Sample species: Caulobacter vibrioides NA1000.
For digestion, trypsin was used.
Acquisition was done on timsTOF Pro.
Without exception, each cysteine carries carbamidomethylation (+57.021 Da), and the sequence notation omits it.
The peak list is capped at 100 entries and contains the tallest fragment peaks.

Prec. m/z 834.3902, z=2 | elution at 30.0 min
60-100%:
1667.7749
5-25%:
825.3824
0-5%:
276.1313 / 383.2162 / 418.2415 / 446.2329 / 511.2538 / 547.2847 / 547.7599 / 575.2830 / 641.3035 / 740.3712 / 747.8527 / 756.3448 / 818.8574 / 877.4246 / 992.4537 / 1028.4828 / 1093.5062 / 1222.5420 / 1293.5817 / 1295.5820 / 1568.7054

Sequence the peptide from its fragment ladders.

The 2+ precursor at m/z 834.3902 corresponds to a neutral mass of 1666.766 Da.

y-ion series, C-terminus onward, starting at 19.018 (water plus a proton):
y? 383.2162: +364.1984 = an unread stretch
y? 641.3035: +258.0873 = a gap consistent with E + E
y? 740.3712: +99.0677 = V
y? 877.4246: +137.0534 = H
y? 992.4537: +115.0291 = D
y? 1093.5062: +101.0525 = T
y? 1222.5420: +129.0358 = E
y? 1293.5817: +71.0397 = A
y? 1568.7054: +275.1237 = a gap that may be F + Q, or K + M(+15.99) (this step gives no order)
Step from the last y ion to MH+: 99.07 = V

The b-ion series, read from the N-terminus, with a start of 1.007 (one proton):
b? 446.2329: +445.2256 = an unread stretch
b? 575.2830: +129.0501 = E

These singly charged ions give only part of the sequence: V[275.1237 Da]AETDHV[258.0873 Da][364.1984 Da].

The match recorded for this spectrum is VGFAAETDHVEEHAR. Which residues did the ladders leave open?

- GFA: calculated 275.127, observed 275.1237
- EE: calculated 258.085, observed 258.0873
- HAR: calculated 364.197, observed 364.1984
The peptide's calculated mass is 1666.770 Da.

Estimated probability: 99%
Assigned peaks:
mz,ion
383.2162,y3
641.3035,y5
740.3712,y6
877.4246,y7
992.4537,y8
1093.5062,y9
1222.5420,y10
1293.5817,y11
756.3448,y13^2
1568.7054,y14
446.2329,b5
575.2830,b6
418.2415,a5
547.2847,a6
825.3824,precursor-18^2
1667.7749,precursor